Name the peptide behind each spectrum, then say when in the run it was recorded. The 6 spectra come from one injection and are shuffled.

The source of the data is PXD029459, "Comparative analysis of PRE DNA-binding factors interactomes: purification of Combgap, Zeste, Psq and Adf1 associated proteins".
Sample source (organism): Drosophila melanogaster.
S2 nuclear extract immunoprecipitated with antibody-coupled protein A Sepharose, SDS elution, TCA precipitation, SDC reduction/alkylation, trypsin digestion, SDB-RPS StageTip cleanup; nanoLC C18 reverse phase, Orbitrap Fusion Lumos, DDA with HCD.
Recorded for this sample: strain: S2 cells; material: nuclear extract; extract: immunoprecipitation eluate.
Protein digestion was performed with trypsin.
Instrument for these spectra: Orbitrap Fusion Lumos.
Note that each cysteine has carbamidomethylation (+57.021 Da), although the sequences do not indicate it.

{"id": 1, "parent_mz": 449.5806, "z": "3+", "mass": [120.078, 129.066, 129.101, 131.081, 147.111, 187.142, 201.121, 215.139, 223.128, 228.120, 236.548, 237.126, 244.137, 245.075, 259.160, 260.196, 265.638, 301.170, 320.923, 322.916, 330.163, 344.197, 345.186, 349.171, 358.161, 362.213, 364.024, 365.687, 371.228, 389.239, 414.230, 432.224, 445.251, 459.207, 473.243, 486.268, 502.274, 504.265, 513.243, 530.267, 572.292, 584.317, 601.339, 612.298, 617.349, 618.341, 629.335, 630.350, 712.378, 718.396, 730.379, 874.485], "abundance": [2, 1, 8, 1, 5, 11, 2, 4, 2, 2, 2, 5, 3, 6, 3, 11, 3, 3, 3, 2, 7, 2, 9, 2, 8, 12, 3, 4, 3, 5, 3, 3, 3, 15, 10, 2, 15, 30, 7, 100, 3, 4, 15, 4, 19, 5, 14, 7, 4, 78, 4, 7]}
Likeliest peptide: RSTQGVTLDEIK - almost certain, 99%
Annotation:
mz,ion
530.267,b5
718.396,y6
504.265,y4
617.349,y5
502.274,a5
601.339,a6
459.207,int(TLDE)
629.335,b6
187.142,int(TL-CO)
260.196,y2
473.243,b4
345.186,b3
129.101,y1-H2O
358.161,int(LDE)
513.243,b5-NH3
330.163,int(TLD)
874.485,y8
245.075,int(DE)
389.239,y3
237.126,b4^2
147.111,y1
730.379,b7
712.378,b7-H2O
215.139,int(TL)
371.228,y3-H2O
445.251,a4
265.638,b5^2
244.137,b2
228.120,b4-H2O^2
201.121,int(VT)
Eluted at 26.4 min

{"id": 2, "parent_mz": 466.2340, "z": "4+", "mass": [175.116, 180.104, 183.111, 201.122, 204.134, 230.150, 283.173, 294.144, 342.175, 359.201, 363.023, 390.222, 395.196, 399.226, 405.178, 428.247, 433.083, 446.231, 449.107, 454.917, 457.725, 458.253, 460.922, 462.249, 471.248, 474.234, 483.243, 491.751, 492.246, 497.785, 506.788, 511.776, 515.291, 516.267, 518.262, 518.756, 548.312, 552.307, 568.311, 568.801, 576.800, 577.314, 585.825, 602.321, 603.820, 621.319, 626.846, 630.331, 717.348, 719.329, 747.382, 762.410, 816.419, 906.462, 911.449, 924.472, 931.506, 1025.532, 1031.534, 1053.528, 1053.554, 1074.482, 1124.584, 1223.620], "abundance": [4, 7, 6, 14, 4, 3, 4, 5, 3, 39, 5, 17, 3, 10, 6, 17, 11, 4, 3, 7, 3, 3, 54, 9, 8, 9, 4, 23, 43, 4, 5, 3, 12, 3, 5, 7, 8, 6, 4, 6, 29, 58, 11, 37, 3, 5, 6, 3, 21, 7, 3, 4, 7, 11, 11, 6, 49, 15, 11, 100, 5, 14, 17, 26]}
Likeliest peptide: KTDVTHTQAAVAM[Oxidation]PTM[Oxidation]K - almost certain, 99%
Annotation:
mz,ion
1053.528,b10
492.246,y4
576.800,b11^2
1223.620,b12
491.751,b9^2
428.247,y4-CH4SO
1025.532,a10
911.449,b8
474.234,y4-H2O
518.756,b10-NH3^2
816.419,y8-CH4SO
518.262,b10-H2O^2
294.144,y2
483.243,b9-NH3^2
395.196,y3
230.150,b2
603.820,b12-NH3^2
Eluted at 15.8 min

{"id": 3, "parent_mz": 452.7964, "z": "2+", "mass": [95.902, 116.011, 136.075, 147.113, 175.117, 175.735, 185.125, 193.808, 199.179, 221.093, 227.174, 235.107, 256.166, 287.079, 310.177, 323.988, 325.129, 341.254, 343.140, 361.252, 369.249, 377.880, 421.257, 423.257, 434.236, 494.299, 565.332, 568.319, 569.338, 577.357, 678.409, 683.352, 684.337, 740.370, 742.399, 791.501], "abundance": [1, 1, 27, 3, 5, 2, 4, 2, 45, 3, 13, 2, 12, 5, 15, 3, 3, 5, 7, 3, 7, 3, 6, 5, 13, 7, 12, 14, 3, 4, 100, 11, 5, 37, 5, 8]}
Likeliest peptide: IIIAAIYK - almost certain, 99%
Annotation:
mz,ion
678.409,y6
199.179,a2
136.075,imm(Y)
310.177,y2
227.174,b2
565.332,y5
256.166,int(IAA)
791.501,y7
369.249,int(IIAA)
494.299,y4
423.257,y3
147.113,y1
Likely interfering peptide: YGDFFVR/2 at m/z 452.22, with y1 175.117, b2 221.093, y3 421.257, y4 568.319, y5 683.352, y6 740.370
Eluted at 46.8 min

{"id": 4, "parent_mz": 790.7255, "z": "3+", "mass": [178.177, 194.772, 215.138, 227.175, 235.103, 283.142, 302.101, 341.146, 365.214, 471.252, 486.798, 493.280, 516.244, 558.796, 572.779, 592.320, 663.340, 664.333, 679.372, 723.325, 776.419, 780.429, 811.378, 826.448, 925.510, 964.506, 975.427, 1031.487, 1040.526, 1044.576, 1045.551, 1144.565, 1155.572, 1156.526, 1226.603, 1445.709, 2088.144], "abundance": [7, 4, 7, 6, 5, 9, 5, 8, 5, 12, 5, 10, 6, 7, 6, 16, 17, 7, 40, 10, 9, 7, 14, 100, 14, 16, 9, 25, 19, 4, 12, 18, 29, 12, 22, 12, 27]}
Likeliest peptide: VKQDPQDYGLADDVFSVQAFK - almost certain, 99%
Annotation:
mz,ion
826.448,y7
679.372,y6
1155.572,y10
1031.487,b9
1226.603,y11
1040.526,y9
1144.565,b10
925.510,y8
471.252,b4
723.325,b13^2
493.280,y4
341.146,int(QDP)
516.244,b9^2
572.779,b10^2
365.214,y3
Eluted at 60.6 min

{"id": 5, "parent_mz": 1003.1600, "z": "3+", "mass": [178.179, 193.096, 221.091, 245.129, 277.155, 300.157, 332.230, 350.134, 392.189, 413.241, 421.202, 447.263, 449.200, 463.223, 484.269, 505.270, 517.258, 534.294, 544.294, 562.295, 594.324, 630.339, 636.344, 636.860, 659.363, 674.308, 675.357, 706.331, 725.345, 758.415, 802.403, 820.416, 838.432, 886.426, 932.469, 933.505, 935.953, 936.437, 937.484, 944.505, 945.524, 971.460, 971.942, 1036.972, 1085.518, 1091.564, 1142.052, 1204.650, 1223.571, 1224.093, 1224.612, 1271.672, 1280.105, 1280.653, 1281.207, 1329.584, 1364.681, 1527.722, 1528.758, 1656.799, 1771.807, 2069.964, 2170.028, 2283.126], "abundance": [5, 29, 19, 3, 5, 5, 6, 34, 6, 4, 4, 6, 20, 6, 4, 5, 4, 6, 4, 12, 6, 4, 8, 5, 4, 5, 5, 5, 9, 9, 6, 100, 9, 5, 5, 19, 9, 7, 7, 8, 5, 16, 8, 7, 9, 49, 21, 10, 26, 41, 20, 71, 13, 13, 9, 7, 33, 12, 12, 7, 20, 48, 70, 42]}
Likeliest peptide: GYEVLYLVEAVDEYCISALPEFDGKK - almost certain, 99%
Annotation:
mz,ion
820.416,y7
2170.028,y19
1091.564,y10
2283.126,y20
350.134,b3
1364.681,y12
193.096,a2
1142.052,y20^2
1771.807,y15
449.200,b4
221.091,b2
933.505,y8
971.460,y17^2
562.295,b5
1527.722,y13
1204.650,y11
725.345,b6
1085.518,y19^2
935.953,y16^2
838.432,b7
1656.799,y14
447.263,y4
594.324,y5
802.403,y7-H2O
332.230,y3
534.294,a5
674.308,int(PEFDGK)
886.426,y15^2
300.157,int(VEA)
277.155,int(LY)
706.331,y6-NH3
Eluted at 69.2 min

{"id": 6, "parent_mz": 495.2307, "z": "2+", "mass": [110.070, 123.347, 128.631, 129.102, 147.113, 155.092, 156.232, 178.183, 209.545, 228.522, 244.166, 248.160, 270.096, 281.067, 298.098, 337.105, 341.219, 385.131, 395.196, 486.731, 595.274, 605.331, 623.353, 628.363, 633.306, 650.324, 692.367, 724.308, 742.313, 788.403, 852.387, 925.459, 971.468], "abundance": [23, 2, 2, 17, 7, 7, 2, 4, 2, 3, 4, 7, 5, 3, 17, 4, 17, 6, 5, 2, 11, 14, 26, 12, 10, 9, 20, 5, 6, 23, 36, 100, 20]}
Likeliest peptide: HCSPIM[Oxidation]TK - almost certain, 99%
Annotation:
mz,ion
852.387,y7
788.403,y7-CH4SO
110.070,imm(H)
692.367,y6
129.102,y1-H2O
298.098,b2
605.331,y5
595.274,b5
248.160,y2
147.113,y1
742.313,b6
385.131,b3
395.196,y3
Eluted at 14.7 min